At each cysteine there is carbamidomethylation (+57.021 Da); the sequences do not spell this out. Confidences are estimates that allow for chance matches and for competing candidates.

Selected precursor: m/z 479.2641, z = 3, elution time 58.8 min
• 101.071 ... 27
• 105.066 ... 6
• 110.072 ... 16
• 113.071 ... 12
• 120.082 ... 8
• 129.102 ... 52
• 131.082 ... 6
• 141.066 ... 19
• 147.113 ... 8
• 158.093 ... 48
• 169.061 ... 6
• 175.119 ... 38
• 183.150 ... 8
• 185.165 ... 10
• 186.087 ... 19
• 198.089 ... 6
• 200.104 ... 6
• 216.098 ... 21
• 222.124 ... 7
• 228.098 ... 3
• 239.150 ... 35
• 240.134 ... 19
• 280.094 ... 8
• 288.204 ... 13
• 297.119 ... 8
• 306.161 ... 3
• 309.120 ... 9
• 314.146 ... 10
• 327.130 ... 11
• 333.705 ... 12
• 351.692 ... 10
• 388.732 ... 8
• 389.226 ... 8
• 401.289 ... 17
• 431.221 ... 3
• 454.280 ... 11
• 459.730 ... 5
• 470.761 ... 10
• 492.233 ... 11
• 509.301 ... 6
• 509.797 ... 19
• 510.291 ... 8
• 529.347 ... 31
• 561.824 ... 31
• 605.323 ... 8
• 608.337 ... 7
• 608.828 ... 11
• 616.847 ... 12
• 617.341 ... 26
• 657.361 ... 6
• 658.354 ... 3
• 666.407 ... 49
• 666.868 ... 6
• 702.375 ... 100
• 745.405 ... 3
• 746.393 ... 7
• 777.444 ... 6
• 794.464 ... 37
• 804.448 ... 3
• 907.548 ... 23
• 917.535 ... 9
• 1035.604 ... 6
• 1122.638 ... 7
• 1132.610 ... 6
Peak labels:
175.119  y1 +R
288.204  y2 +I
401.289  y3 +I
529.347  y4 +Q
666.407  y5 +H
333.705  y5++
794.464  y6 +Q
907.548  y7 +L
454.280  y7++
1035.604  y8 +Q
1122.638  y9 +S
561.824  y9++
186.087  b2 +NA
314.146  b3 +Q
777.444  y6-NH3
389.226  y6-NH3++
509.797  y8-NH3++
616.847  y10-H2O++
617.341  y10-NH3++
169.061  b2-NH3
297.119  b3-NH3
158.093  a2
198.089  int(QS-H2O)
200.104  int(AQ)
216.098  int(QS)
101.071  imm(Q)
110.072  imm(H)
Peptide: NAQSQLQHQIIR (0.99)
Mods: none; Elemental formula: C60H102N22O19; Theoretical neutral mass: 1434.7692 Da; Mass error: +0.9 ppm; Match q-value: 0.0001; Protein match: Pre-mRNA-splicing factor (SHCRBa_261_O20_F_50, A0A059PZ63); Measured neutral mass: 1434.770 Da; Residues the ladder does not order: N1-A2

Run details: Digestion enzyme: trypsin. Recorded on Q Exactive.